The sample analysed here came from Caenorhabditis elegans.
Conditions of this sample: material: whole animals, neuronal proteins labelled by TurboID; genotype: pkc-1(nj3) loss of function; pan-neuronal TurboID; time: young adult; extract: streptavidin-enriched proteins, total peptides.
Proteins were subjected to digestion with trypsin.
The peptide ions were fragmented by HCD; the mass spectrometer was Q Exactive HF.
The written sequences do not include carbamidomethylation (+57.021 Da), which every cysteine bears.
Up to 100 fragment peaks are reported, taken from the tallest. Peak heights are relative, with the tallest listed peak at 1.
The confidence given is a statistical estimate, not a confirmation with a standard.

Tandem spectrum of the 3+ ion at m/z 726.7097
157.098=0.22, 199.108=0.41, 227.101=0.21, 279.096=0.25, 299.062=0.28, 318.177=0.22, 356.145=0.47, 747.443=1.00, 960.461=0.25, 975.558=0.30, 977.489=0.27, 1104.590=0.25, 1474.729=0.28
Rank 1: VGSDNKQFTPEEVSAMVLVK
Confidence: 0.60
Other possibilities: none of these 0.40
Precursor neutral mass: 2177.107 Da
Peak labels:
ion	m/z
y7	747.443
int PEE	356.145
int TP	199.108
y9	975.558
b9-NH3	960.461
y10	1104.590
b2	157.098
int PE	227.101